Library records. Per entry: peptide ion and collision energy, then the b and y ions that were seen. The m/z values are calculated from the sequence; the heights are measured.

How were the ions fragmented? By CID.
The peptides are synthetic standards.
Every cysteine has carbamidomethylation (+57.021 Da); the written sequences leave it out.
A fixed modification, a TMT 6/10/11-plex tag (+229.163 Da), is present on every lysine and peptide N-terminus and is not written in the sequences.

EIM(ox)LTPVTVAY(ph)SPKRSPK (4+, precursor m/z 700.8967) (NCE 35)
```text
[280.684, 7] y3^2+
[358.734, 4] y4^2+
[359.213, 8] b1
[376.276, 31] y1
[390.929, 6] y6^3+
[419.940, 5] y7^3+
[472.297, 12] b2
[473.328, 13] y2
[500.950, 3] y8^3+
[524.629, 9] y9^3+
[557.651, 16] y10^3+
[560.361, 18] y3
[585.890, 12] y6^2+
[591.334, 14] y11^3+
[619.332, 23] b3
[624.357, 9] y12^3+
[629.406, 16] y7^2+
[656.708, 68] y13^3+
[690.390, 10] y14^3+
[716.462, 3] y4
[728.085, 3] y15^3+
[732.416, 40] b4
[750.921, 24] y8^2+
[776.753, 4] b16^3+
[786.439, 58] y9^2+
[809.104, 4] b17^3+
[814.791, 6] y17^3+
[833.464, 58] b5
[835.973, 30] y10^2+
[886.497, 69] y11^2+
[930.517, 1] b6
[936.031, 29] y12^2+
[984.558, 100] y13^2+
[1029.585, 5] b7
[1035.082, 2] y14^2+
[1043.059, 2] b14^2+
[1121.110, 1] b15^2+
[1130.633, 2] b8
[1229.701, 1] b9
```

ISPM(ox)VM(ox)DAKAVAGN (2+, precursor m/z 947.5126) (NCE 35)
```text
[343.254, 20] b1
[430.286, 40] b2
[767.922, 40] b10^2+
[788.483, 20] y6
[817.457, 100] b11^2+
[852.975, 100] b12^2+
[859.520, 100] y7
[881.486, 60] b13^2+
[1035.505, 60] b7
```

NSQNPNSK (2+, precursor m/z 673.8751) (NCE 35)
```text
[337.705, 1] y4^2+
[344.213, 66] b1
[376.276, 43] y1
[431.245, 49] b2
[463.308, 66] y2
[559.304, 100] b3
[577.351, 30] y3
[770.399, 13] b5
[788.446, 84] y5
[884.442, 33] b6
[916.505, 34] y6
[971.474, 25] b7
[1003.537, 63] y7
```

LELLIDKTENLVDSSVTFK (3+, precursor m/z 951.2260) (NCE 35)
```text
[343.254, 8] b1
[376.276, 18] y1
[472.297, 21] b2
[523.344, 20] y2
[556.313, 1] y8^2+
[585.381, 21] b3
[624.392, 44] y3
[642.421, 13] b7^2+
[669.877, 1] y10^2+
[692.944, 10] b8^2+
[698.465, 29] b4
[723.460, 19] y4
[757.466, 35] b9^2+
[784.922, 2] y12^2+
[810.492, 18] y5
[811.549, 24] b5
[814.487, 40] b10^2+
[871.029, 49] b11^2+
[897.524, 100] y6
[920.563, 50] b12^2+
[926.576, 67] b6
[963.551, 46] y13^2+
[978.077, 83] b13^2+
[1012.551, 63] y7
[1021.065, 15] y14^2+
[1021.593, 21] b14^2+
[1065.109, 20] b15^2+
[1077.607, 23] y15^2+
[1111.620, 29] y8
[1114.643, 19] b16^2+
[1134.149, 22] y16^2+
[1165.167, 17] b17^2+
[1190.691, 30] y17^2+
[1224.704, 11] y9
[1238.701, 2] b18^2+
[1255.212, 30] y18^2+
[1283.834, 2] b7
[1338.747, 36] y10
[1384.882, 1] b8
[1467.789, 5] y11
[1513.924, 3] b9
[1568.837, 7] y12
[1627.967, 1] b10
[1741.051, 2] b11
[1840.120, 2] b12
[1926.095, 1] y13
[1955.146, 2] b13
```

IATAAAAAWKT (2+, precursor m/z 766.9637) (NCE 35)
```text
[343.254, 12] b1
[414.291, 11] b2
[477.323, 9] y2
[515.339, 10] b3
[586.376, 18] b4
[657.413, 24] b5
[663.403, 13] y3
[707.435, 100] b10^2+
[728.450, 14] b6
[734.440, 16] y4
[799.488, 11] b7
[805.477, 12] y5
[870.525, 11] b8
[876.514, 12] y6
[947.551, 11] y7
[1018.588, 8] y8
[1056.604, 3] b9
[1119.636, 9] y9
[1190.673, 15] y10
```